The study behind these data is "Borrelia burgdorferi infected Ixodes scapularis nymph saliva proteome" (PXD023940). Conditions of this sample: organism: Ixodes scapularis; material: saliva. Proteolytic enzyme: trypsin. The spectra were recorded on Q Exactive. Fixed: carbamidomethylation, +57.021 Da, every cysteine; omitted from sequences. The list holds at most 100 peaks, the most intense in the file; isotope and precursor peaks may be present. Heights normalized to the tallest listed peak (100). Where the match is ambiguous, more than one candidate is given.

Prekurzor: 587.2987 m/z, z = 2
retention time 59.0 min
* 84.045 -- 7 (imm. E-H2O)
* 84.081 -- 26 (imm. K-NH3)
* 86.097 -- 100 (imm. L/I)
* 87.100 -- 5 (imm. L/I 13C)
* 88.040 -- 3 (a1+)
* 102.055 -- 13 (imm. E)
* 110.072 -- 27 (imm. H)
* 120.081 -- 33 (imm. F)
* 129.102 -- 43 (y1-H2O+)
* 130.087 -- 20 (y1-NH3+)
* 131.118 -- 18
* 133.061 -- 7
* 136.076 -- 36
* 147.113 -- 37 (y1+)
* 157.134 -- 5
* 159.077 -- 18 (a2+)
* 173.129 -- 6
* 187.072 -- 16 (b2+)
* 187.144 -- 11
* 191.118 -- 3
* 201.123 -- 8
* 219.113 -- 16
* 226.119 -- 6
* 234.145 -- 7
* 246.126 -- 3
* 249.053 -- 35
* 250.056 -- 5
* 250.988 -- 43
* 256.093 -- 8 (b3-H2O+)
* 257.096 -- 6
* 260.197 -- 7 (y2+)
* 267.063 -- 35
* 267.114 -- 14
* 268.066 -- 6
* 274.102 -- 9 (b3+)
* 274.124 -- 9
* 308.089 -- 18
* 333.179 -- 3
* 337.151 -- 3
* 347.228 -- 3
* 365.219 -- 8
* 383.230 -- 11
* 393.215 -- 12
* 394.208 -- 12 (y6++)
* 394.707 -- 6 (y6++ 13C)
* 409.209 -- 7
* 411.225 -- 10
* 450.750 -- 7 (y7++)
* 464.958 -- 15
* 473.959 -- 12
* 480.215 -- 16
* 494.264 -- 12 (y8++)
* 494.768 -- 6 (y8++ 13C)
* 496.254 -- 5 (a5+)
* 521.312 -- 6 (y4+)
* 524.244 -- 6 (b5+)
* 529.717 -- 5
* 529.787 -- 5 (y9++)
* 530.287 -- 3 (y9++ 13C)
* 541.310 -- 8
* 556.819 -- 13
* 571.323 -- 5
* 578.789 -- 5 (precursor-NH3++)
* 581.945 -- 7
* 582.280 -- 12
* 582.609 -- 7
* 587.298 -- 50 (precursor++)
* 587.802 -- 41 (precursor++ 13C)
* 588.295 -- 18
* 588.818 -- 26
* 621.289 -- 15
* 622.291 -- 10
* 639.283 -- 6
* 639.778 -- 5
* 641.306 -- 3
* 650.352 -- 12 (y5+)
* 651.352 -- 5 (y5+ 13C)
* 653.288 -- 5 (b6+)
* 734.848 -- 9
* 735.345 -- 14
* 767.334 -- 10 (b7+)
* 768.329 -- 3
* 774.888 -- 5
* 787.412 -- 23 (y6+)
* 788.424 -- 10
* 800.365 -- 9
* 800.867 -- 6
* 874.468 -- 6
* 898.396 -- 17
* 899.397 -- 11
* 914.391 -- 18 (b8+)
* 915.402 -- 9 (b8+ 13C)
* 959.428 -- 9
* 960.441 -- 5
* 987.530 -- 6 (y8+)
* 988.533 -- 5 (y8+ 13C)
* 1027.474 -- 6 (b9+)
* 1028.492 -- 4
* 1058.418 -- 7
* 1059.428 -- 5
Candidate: DASLHENFLK
Est. probability: 0.99
Close rivals: none
Modified residues: none; Elemental formula: C52H80N14O17; Calculated mass: 1172.5826 Da; Explained intensity: 49%; Backbone bonds with an ion: 9 of 9; Precursor neutral mass: 1172.583 Da; Order not fixed by the main ion series: none